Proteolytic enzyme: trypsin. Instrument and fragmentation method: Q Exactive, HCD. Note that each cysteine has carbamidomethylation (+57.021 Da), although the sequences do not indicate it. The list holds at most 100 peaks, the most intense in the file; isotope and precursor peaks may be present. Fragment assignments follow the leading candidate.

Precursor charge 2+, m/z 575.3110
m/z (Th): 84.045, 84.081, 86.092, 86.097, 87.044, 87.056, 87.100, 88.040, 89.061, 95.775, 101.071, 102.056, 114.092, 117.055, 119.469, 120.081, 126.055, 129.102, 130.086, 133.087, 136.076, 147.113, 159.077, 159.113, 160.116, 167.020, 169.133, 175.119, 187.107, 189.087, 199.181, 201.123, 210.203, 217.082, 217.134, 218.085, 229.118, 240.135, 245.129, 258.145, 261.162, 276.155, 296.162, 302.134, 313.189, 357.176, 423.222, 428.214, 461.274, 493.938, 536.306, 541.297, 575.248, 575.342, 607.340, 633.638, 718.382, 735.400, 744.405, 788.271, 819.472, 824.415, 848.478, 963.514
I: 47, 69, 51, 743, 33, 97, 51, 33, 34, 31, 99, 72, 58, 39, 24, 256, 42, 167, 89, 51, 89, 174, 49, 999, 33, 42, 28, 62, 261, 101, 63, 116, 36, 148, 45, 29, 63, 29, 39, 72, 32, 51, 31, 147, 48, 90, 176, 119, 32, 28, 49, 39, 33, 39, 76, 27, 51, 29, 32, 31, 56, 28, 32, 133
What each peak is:
- y(1) +K, 147.113
- y(2) +E, 276.155
- y(3) +F, 423.222
- y(4) +L, 536.306
- y(5) +A, 607.340
- y(6) +Q, 735.400
- y(7) +L, 848.478
- y(8) +D, 963.514
- b(2) +SV, 187.107
- b(3) +D, 302.134
- y(1)-H2O, 129.102
- y(1)-NH3, 130.086
- y(2)-H2O, 258.145
- y(6)-NH3, 718.382
- a(2), 159.113
- int(DL-CO), 201.123
- int(DL), 229.118
- int(LF), 261.162
- int(LQA), 313.189
- int(DLQ), 357.176
- int(DLQA), 428.214
- Imm-E-H2O, 84.045
- Imm-K-NH3, 84.081
- Imm-L/I, 86.097
- Imm-D, 88.040
- Imm-Q, 101.071
- Imm-E, 102.056
- Imm-F, 120.081
- Imm-L/I iso1, 87.100
- a(2) iso1, 160.116
Ranked matches: {"SVDLQALFEK": "almost certain"}
PTMs: none
Error: -0.3 ppm
Backbone bonds with an ion: 8 of 9
Neutral mass: 1148.607 Da
Residues whose order the peaks leave open: S1-V2